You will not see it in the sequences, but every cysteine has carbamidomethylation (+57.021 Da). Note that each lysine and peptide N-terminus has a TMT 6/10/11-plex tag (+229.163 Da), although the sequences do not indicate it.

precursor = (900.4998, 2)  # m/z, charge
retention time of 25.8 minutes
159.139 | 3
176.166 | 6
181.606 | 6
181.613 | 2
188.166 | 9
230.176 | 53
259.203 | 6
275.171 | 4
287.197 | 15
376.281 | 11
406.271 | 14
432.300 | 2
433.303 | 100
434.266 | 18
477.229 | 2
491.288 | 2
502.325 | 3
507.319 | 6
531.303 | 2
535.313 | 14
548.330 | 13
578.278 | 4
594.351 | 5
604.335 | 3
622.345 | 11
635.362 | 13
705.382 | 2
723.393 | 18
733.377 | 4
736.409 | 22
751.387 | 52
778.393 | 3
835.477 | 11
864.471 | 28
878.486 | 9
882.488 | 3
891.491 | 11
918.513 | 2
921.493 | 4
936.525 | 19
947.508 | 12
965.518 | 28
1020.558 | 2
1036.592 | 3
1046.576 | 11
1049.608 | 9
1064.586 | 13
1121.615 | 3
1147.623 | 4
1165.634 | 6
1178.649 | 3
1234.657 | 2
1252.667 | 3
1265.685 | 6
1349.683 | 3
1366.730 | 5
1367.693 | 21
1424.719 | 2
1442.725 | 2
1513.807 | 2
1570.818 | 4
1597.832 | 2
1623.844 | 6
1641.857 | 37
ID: GFTSEITVTSN[+0.9840]GK
Confidence in the match: 99%
Mods: deamidation on N11; Chemical formula: C73[13C]8H132N16[15N]2O27; Explained intensity: 75%; Bond coverage: 12 of 12; Species: Escherichia coli
What each peak is: y1 = 376.281, y2 = 433.303, y3 = 548.330, y4 = 635.362, y5 = 736.409, y6 = 835.477, y7 = 936.525, y8 = 1049.608, y9 = 1178.649, y10 = 1265.685, y11 = 1366.730, y12 = 1513.807, b1 = 287.197, b2 = 434.266, b3 = 535.313, b4 = 622.345, b5 = 751.387, b6 = 864.471, b7 = 965.518, b8 = 1064.586, b9 = 1165.634, b10 = 1252.667, b11 = 1367.693, b12 = 1424.719, y3-NH3 = 531.303, y7-H2O = 918.513, b4-H2O = 604.335, b5-H2O = 733.377, b7-H2O = 947.508, b8-H2O = 1046.576, b9-H2O = 1147.623, b10-H2O = 1234.657, b11-H2O = 1349.683, a1 = 259.203, a2 = 406.271, a3 = 507.319, a4 = 594.351, a5 = 723.393, a8 = 1036.592, precursor-H2O^2 = 891.491

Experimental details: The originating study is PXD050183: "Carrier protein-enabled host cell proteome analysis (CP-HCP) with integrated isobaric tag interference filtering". The sample analysed here came from Escherichia coli. Sample details: strain: DH5-alpha; material: cell lysate digest; medium: LB broth. The protein sample was treated with trypsin for digestion. These are HCD spectra acquired on Orbitrap Fusion.